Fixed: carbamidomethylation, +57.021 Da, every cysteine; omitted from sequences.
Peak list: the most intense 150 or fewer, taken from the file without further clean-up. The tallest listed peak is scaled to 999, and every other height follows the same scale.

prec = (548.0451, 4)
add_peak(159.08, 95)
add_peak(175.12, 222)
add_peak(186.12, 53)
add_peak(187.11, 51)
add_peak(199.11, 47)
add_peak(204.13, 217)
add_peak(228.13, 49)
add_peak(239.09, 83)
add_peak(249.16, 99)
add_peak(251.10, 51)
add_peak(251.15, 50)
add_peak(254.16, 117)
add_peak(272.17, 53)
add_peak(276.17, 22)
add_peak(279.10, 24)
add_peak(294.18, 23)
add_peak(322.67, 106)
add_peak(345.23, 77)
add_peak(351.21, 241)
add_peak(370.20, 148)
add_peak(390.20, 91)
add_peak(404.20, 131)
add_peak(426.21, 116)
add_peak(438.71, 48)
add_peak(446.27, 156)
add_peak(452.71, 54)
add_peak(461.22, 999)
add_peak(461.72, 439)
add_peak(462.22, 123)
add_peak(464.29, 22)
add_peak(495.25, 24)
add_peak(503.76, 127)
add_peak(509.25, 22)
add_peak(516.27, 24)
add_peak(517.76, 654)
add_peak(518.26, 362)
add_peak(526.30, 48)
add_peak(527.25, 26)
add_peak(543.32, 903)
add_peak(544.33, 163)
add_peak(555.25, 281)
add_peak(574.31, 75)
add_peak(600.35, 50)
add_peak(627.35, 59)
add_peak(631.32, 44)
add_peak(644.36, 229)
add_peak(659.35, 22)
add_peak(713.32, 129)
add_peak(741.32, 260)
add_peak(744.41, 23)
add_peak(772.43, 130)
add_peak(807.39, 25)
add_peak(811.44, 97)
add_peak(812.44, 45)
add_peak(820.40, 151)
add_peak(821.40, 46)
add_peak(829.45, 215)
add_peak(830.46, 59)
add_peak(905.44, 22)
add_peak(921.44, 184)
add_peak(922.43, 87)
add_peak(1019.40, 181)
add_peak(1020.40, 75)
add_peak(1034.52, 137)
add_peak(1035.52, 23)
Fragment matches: b_7++ (461.22) | y_5 (543.32) | b_8++ (517.76) | b_7++ isotope (461.72) | b_8++ isotope (518.26) | y_1 (175.12) | y_8 (829.45) | b_7 (921.44) | y_5 isotope (544.33) | y_4 (446.27) | b_3-H2O (370.20) | b_8 (1034.52) | b_6++ (404.20) | y_7 (772.43) | b_7++ 2nd isotope (462.22) | b_5++ (322.67) | y_8-H2O (811.44) | int(TG) (159.08) | b_7 isotope (922.43) | y_3 (345.23) | b_9++ (574.31) | y_6-NH3 (627.35) | y_8 isotope (830.46) | b_7-NH3++ (452.71) | y_5++ (272.17) | b_2 (251.15) | int(NL) (228.13) | y_5-NH3 (526.30) | int(TP) (199.11) | b_10++ (631.32) | b_6 (807.39) | b_4 (516.27) | b_8 isotope (1035.52) | b_8-NH3++ (509.25)
Call: HLHQQYNLLNVGQTPTGIR
Est. probability: 99%
Not ruled out: none
Modifications: none
Formula: C96H153N31O28
Monoisotopic mass: 2188.1501 Da
Precursor mass error: +0.5 ppm
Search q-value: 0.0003

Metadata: The biological material was derived from Arabidopsis thaliana. Recorded for this sample: strain: Col-0; material: roots; treatment: naphthyl acetic acid; dose: 5 µM; time: 3 days after treatment (17 days growth); medium: 0.3x Murashige and Skoog, 1% sucrose, liquid; extract: anti-GFP co-immunoprecipitation of crosslinked microsomes. Enzyme: trypsin. Acquisition instrument: Q Exactive.